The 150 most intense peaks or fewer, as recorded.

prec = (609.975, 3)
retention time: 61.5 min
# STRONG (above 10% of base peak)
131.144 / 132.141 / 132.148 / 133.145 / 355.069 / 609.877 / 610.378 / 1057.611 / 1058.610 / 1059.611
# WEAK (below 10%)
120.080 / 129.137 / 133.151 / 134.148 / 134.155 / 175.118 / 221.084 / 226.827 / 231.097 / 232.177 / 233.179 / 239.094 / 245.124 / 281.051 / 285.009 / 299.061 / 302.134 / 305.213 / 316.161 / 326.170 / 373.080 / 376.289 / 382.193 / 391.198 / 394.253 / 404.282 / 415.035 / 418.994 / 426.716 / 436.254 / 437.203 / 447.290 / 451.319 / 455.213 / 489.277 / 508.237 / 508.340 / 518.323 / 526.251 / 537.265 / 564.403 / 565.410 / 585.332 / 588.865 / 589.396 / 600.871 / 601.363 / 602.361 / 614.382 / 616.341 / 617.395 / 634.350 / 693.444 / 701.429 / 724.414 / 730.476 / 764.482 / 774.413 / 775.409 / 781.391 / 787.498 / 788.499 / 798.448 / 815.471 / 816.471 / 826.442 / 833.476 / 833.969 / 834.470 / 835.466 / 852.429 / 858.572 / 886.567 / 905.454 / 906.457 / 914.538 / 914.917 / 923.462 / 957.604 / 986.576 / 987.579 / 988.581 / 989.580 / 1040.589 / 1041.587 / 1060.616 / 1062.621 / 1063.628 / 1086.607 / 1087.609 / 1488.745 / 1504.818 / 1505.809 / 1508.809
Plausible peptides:
* [+304.2071]-MPTM[+15.9949]AAMC[+57.0215]YK[+304.2071]	0.90
Molecular formula: C66[13C]14H132N14[15N]4O21S4; Share of listed intensity explained: 20%
Labelled peaks:
| m/z | ion |
|---|---|
| 129.137 | reporter ion |
| 131.144 | reporter ion |
| 132.141 | reporter ion |
| 132.148 | reporter ion |
| 133.145 | reporter ion |
| 133.151 | reporter ion |
| 134.148 | reporter ion |
| 134.155 | reporter ion |
| 305.213 | intact tag |
| 436.254 | b1 |
| 451.319 | y1 |
| 614.382 | y2 |
| 616.341 | b3-H2O |
| 634.350 | b3 |
| 774.413 | y3 |
| 775.409 | y3 M+1 |
| 781.391 | b4 |
| 852.429 | b5 |
| 905.454 | y4 |
| 906.457 | y4 M+1 |
| 923.462 | b6 |
Likely co-fragmented peptide: [+304.2071]-VNVLGVASR (2+), giving y1 175.118, y5 489.277, b2 518.323, y6 602.361, b3 617.395, y7 701.429, b4 730.476, b5 787.498, y8 815.471, b6 886.567, b7 957.604

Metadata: The peptides come from proteins digested with trypsin. The mass spectrometer was Orbitrap Fusion Lumos.